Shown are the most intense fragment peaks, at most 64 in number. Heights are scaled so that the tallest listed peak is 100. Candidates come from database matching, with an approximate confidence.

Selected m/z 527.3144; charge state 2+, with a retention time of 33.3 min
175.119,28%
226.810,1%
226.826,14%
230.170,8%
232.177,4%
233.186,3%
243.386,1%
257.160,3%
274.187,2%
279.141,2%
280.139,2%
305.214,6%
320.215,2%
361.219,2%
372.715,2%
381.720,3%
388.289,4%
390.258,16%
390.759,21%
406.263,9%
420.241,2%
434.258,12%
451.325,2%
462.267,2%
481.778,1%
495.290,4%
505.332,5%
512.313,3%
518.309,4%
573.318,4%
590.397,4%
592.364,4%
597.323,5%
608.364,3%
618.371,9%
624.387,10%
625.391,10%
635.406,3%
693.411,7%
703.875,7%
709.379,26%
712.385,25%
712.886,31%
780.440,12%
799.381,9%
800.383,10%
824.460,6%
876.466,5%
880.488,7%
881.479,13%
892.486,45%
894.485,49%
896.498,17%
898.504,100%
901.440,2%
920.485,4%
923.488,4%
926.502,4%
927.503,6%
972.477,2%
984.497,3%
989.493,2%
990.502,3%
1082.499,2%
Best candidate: (tmtpro)-TVSTSVR
P(correct): 90%
Competing matches: none found
Mods: a TMTpro tag on the N-terminus
Formula: C38[13C]7H81N11[15N]2O15
Calculated mass: 1052.6151 Da
Precursor mass error: -0.8 ppm
Share of listed intensity explained: 14%
Neutral mass: 1052.614 Da
Order taken from the database: none
Fragment ions: y1+ (175.12); y2-NH3+ (257.16); y2+ (274.19); whole tag (305.21); y3+ (361.22); b1+ (406.26); y4+ (462.27); b2+ (505.33); prec-H2O++ (518.31); b3+ (592.36); b4+ (693.41); b5+ (780.44)

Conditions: enzyme=trypsin. Instrument for these spectra: Orbitrap Fusion Lumos.